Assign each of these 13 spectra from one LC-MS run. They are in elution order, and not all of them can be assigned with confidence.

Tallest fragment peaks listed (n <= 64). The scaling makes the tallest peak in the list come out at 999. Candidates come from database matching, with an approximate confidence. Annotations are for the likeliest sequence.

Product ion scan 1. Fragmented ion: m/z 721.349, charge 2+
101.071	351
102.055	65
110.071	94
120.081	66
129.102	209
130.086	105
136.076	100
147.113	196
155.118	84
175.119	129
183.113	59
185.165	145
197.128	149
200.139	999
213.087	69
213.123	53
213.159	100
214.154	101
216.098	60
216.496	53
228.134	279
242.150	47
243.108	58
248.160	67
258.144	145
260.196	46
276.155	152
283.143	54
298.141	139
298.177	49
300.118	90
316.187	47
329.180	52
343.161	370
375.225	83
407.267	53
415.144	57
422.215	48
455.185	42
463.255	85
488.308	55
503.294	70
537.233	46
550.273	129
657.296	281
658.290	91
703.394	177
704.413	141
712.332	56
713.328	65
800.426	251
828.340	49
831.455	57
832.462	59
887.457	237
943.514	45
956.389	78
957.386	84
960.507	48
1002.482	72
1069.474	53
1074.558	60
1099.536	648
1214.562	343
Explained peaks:
175.119: y1+
503.294: y5+
800.426: y8+
887.457: y9+
1002.482: y10+
1099.536: y11+
550.273: y11++
1214.562: y12+
228.134: b2+
343.161: b3+
537.233: b5-H2O+
101.071: a1+
200.139: a2+
213.087: int(DP)
216.098: int(ASG)
258.144: int(SGL)
298.141: int(PAE)
300.118: int(PDS)
329.180: int(ASGL)
415.144: int(DPDS)
102.055: E immonium
Best hit: (cam)-AVDPDSPAEASGLR
Match confidence: 70%
Could also be: anything else, probability 30%

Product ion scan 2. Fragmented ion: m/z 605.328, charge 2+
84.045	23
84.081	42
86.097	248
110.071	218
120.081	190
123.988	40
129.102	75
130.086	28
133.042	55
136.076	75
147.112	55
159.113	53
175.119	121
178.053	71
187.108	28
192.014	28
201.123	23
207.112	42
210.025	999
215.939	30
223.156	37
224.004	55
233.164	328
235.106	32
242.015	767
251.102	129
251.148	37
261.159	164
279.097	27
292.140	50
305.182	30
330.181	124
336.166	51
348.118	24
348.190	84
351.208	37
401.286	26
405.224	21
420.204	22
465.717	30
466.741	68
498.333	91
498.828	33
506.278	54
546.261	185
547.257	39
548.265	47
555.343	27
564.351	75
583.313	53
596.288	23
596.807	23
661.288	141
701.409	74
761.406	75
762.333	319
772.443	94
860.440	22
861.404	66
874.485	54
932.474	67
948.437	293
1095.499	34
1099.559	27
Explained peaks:
147.112: y1+
305.182: y3+
420.204: y4+
761.406: y7+
874.485: y8+
506.278: y9++
336.166: b3+
129.102: y1-H2O+
130.086: y1-NH3+
772.443: b7-H2O+
596.807: precursor-NH3++
84.045: E-H2O immonium
84.081: K-NH3 immonium
86.097: L/I immonium
110.071: H immonium
Best hit: (+26)-TAHIVLEDGTK
Match confidence: 35%
Could also be: anything else, probability 65%

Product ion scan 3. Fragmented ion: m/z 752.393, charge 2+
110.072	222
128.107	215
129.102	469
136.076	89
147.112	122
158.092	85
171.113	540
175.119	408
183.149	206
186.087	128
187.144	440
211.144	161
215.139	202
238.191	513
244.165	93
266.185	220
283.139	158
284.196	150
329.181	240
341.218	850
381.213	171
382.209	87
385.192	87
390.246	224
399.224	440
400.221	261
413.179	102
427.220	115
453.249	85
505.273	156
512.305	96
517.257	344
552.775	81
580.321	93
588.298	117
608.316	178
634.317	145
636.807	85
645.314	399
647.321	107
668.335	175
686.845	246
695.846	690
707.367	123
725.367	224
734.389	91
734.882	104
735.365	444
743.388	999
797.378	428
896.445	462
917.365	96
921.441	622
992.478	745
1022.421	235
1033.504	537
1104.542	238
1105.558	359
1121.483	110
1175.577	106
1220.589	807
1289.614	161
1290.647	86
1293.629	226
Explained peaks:
175.119: y1+
390.246: y3+
505.273: y4+
634.317: y5+
735.365: y6+
921.441: y7+
992.478: y8+
1105.558: y9+
1220.589: y10+
284.196: b2+
399.224: b3+
512.305: b4+
158.092: y1-NH3+
266.185: b2-H2O+
381.213: b3-H2O+
128.107: a1+
743.388: precursor-H2O++
Best hit: (ac)-IKDIAWTEDSKR
Match confidence: 75%
Could also be: IK(ac)DIAWTEDSKR, probability 10%

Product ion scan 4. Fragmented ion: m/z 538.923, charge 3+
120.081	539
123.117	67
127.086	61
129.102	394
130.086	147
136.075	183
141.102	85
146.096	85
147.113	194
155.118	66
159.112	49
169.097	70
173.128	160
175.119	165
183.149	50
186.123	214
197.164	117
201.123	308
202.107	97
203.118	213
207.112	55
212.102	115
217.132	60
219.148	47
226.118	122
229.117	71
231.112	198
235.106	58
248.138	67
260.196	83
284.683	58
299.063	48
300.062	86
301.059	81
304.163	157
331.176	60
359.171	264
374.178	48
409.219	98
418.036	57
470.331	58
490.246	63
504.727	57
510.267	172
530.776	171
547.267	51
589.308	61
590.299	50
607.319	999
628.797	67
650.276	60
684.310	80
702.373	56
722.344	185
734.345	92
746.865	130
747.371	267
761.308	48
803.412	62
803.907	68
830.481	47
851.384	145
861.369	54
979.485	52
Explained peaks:
175.119: y1+
409.219: y3+
510.267: y4+
607.319: y5+
304.163: y5++
722.344: y6+
851.384: y7+
979.485: y8+
490.246: y8++
547.267: y9++
628.797: y10++
231.112: b2+
359.171: b3+
504.727: b8++
589.308: y5-H2O+
590.299: y5-NH3+
684.310: y11-NH3++
374.178: b6-NH3++
146.096: a1+
203.118: a2+
331.176: a3+
207.112: int(SF-CO)
235.106: int(SF)
120.081: F immonium
136.075: Y immonium
Best hit: (+26)-FGQYNKEDPTSFR
Match confidence: 75%
Could also be: anything else, probability 25%

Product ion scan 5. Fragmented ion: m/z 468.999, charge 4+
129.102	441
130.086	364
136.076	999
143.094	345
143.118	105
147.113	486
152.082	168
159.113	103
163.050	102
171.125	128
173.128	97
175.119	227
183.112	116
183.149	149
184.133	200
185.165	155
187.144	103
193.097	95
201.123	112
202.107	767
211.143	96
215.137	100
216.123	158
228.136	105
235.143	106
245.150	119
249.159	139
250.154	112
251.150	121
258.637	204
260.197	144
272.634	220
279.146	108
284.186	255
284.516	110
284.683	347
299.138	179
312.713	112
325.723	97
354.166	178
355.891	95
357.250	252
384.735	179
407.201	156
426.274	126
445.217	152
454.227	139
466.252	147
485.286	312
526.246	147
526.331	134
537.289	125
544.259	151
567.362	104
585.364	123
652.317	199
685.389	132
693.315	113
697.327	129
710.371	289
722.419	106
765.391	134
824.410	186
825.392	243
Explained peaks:
147.113: y1+
260.197: y2+
357.250: y3+
585.364: y5+
722.419: y6+
279.146: b2+
407.201: b4+
544.259: b5+
272.634: b5++
354.166: b6++
454.227: b8++
129.102: y1-H2O+
130.086: y1-NH3+
526.246: b5-H2O+
445.217: b8-H2O++
693.315: b12-H2O++
152.082: a1+
251.150: a2+
228.136: int(VAG)
136.076: Y immonium
Best hit: (ac)-HVAGHYISPFHDIPLK
Match confidence: 90%
Chemical formula: C89H129N23O22

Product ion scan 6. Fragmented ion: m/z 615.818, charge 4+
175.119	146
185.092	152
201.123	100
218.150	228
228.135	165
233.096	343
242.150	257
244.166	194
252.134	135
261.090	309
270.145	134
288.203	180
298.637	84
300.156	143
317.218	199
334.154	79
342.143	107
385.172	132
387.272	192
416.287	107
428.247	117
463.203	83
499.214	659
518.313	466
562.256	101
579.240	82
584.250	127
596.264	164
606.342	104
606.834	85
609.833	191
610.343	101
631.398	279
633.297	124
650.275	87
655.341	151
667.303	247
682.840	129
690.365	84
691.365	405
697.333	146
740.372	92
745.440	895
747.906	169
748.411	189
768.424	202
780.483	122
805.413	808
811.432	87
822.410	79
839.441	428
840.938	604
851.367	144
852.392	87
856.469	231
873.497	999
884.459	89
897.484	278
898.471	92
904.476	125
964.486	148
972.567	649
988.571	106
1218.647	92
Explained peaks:
218.150: y2+
317.218: y3+
416.287: y4+
988.571: y9+
609.833: y11++
691.365: y12++
747.906: y13++
805.413: y14++
840.938: y15++
897.484: y16++
270.145: b2+
385.172: b3+
499.214: b4+
596.264: b5+
667.303: b6+
201.123: y2-NH3+
252.134: b2-H2O+
579.240: b5-NH3+
650.275: b6-NH3+
242.150: a2+
300.156: int(IAD)
748.411: y13++ 13C
Best hit: (ac)-NIDNPAIADIYTEHAHQVVVAK
Match confidence: 80%
Could also be: anything else, probability 20%

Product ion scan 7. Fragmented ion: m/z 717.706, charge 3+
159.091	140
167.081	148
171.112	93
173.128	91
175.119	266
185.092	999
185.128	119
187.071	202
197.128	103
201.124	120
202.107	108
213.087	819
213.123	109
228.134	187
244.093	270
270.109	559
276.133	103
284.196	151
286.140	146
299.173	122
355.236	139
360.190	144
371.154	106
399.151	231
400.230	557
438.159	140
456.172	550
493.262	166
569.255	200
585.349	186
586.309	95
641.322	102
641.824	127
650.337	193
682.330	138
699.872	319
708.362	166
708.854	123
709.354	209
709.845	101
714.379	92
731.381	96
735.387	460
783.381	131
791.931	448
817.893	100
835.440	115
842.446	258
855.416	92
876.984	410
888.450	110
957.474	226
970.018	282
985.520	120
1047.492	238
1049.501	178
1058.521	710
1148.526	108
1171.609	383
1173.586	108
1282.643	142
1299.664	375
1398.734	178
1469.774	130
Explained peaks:
175.119: y1+
400.230: y3+
585.349: y5+
842.446: y7+
957.474: y8+
1058.521: y9+
1171.609: y10+
586.309: y10++
1299.664: y11+
650.337: y11++
1398.734: y12+
699.872: y12++
1469.774: y13+
735.387: y13++
791.931: y14++
876.984: y16++
970.018: y18++
213.087: b2+
270.109: b3+
399.151: b4+
456.172: b5+
569.255: b6+
1282.643: y11-NH3+
641.824: y11-NH3++
438.159: b5-H2O+
185.092: a2+
371.154: a4+
171.112: int(GL)
185.128: int(LA)
187.071: int(GE)
228.134: int(VQ)
244.093: int(DQ)
284.196: int(GLL)
299.173: int(AVQ)
355.236: int(GLLA)
Best hit: (+26)-DAGEGLLAVQITDQEGKPQR
Match confidence: 85%
Could also be: anything else, probability 15%

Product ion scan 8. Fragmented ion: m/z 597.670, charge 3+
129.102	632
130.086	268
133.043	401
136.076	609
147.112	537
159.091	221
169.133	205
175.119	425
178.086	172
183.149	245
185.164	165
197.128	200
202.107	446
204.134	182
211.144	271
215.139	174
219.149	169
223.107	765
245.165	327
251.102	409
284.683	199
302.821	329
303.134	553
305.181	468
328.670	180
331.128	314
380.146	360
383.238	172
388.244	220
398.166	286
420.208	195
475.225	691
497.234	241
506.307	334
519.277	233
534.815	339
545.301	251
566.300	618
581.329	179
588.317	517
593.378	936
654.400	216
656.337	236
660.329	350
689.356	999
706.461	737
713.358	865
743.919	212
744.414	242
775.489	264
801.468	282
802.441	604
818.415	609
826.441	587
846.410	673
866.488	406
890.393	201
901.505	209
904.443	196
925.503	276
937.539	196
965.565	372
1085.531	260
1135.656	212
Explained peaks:
147.112: y1+
204.134: y2+
305.181: y3+
420.208: y4+
519.277: y5+
656.337: y6+
328.670: y6++
713.358: y7+
826.441: y8+
925.503: y9+
1085.531: y10+
383.238: b3+
593.378: b5+
706.461: b6+
866.488: b7+
965.565: b8+
1135.656: b10+
743.919: b13++
129.102: y1-H2O+
130.086: y1-NH3+
133.043: C(cam) immonium
Best hit: (ac)-LRAPIIC(cam)VLGHVDTGK
Match confidence: 75%
Could also be: anything else, probability 25%

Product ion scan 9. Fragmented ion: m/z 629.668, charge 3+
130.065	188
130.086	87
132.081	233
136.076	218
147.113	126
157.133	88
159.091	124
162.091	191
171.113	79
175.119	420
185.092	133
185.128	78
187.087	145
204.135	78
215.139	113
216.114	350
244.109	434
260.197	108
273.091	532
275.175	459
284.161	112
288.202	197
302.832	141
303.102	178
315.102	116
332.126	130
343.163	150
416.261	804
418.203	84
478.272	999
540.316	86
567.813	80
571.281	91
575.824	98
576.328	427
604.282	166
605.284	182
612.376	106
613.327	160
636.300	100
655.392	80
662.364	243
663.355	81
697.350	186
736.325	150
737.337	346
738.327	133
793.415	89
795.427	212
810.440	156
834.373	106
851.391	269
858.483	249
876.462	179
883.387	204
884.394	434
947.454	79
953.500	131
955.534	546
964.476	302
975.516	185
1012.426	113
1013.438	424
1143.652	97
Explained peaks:
147.113: y1+
260.197: y2+
636.300: y5+
851.391: y7+
964.476: y8+
697.350: b6+
810.440: b7+
575.824: b10++
130.086: y1-NH3+
834.373: y7-NH3+
947.454: y8-NH3+
Best hit: (ac)-DLKPSNLLINTTC(cam)DLK
Match confidence: 60%
Could also be: (ac)-DLKPSNLLLNTTC(cam)DLK, probability 15%; anything else, probability 25%

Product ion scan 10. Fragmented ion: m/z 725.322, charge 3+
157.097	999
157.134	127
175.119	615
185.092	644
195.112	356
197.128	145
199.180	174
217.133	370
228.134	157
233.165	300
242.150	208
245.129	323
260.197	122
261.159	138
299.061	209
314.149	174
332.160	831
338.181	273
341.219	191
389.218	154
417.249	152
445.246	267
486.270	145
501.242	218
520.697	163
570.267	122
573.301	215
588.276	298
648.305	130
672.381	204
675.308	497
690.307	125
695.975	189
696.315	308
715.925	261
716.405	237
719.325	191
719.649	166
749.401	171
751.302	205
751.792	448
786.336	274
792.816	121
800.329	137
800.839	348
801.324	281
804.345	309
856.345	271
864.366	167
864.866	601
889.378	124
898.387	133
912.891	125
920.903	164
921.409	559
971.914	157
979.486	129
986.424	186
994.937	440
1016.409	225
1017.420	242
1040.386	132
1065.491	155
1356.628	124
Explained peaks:
175.119: y1+
338.181: y2+
501.242: y3+
588.276: y4+
675.308: y5+
804.345: y6+
1040.386: y8+
520.697: y8++
751.792: y12++
801.324: y13++
185.092: b2+
332.160: b3+
445.246: b4+
573.301: b5+
570.267: y4-H2O+
786.336: y6-H2O+
792.816: y13-NH3++
856.345: y14-H2O++
912.891: y15-H2O++
986.424: y16-H2O++
314.149: b3-H2O+
157.097: a2+
417.249: a4+
719.649: precursor-NH3+++
217.133: int(PF-CO)
228.134: int(QV)
233.165: int(FL-CO)
242.150: int(LQ)
245.129: int(PF)
261.159: int(FL)
341.219: int(LQV)
389.218: int(FLQ)
486.270: int(PFLQ)
Best hit: SPFLQVFNNSPDESSYYR plus an aluminium ion in place of three protons (+23.958 Da), site not determined
Match confidence: 90%

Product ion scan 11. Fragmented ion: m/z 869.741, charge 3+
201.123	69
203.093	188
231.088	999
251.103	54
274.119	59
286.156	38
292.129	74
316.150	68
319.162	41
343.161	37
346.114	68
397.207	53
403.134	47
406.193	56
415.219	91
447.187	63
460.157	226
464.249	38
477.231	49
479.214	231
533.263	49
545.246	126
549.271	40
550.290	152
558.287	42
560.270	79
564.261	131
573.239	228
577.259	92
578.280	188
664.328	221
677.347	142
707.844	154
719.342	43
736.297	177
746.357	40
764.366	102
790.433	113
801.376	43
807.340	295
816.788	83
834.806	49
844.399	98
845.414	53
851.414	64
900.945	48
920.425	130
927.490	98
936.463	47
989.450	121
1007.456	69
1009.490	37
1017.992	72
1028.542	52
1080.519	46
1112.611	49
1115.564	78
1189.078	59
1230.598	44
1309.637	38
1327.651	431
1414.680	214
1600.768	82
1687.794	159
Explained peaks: nothing assigned
Best hit: no confident match

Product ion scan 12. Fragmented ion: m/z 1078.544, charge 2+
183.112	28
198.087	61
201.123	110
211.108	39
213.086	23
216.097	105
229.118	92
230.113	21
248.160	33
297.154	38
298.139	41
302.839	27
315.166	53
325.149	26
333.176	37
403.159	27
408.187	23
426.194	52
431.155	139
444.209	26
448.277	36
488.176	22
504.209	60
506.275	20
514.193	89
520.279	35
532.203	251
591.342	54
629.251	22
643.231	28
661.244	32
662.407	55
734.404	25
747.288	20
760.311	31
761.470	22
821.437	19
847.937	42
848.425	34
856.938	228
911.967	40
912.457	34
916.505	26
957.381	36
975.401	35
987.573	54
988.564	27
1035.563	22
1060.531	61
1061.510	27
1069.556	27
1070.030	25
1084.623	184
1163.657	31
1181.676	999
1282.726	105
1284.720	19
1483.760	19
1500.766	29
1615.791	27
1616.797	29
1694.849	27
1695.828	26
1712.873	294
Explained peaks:
248.160: y2+
448.277: y4+
662.407: y6+
761.470: y7+
987.573: y9+
1084.623: y10+
1181.676: y11+
591.342: y11++
1282.726: y12+
1712.873: y15+
856.938: y15++
229.118: b2+
444.209: b4+
975.401: b8+
1163.657: y11-H2O+
1483.760: y13-NH3+
1694.849: y15-H2O+
1695.828: y15-NH3+
847.937: y15-H2O++
848.425: y15-NH3++
911.967: y16-H2O++
912.457: y16-NH3++
211.108: b2-H2O+
298.139: b3-H2O+
426.194: b4-H2O+
201.123: a2+
1070.030: precursor-NH3++
198.087: int(SQ-H2O)
213.086: int(PD)
216.097: int(SQ)
297.154: int(VSQ-H2O)
315.166: int(VSQ)
431.155: int(PDW(diox))
520.279: int(PPPEV)
532.203: int(PDW(diox)T)
629.251: int(PDW(diox)TP)
Best hit: EVSQPDW(diox)TPPPEVTLSLTK
Match confidence: 90%
Chemical formula: C96H150N22O34

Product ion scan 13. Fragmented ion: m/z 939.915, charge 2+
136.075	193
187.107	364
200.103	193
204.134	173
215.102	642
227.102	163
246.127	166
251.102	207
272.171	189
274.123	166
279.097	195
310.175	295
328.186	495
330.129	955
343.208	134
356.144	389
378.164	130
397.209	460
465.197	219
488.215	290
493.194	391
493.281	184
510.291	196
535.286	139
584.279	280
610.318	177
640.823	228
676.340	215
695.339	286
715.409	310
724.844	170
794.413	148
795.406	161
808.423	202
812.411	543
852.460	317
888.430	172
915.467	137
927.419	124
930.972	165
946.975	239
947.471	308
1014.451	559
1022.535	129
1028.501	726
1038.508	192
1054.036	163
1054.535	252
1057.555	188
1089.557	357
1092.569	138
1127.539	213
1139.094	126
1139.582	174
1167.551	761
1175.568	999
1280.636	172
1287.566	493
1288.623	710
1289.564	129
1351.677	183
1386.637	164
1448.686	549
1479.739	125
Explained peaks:
204.134: y2+
535.286: y4+
927.419: y7+
1014.451: y8+
1127.539: y9+
1287.566: y10+
1386.637: y11+
215.102: b2+
330.129: b3+
493.194: b4+
187.107: a2+
465.197: a4+
378.164: int(VDY)
136.075: Y immonium
Best hit: DVDYVC(cam)ISDNYW(diox)LGK
Match confidence: 90%
Chemical formula: C83H119N19O29S

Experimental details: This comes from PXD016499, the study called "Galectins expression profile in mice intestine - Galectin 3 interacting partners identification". The sample derives from Mus musculus. Conditions of this sample: strain: C57BL/6; material: jejunum enterocytes. The peptides result from digestion with trypsin. The technique used to fragment the peptides was HCD.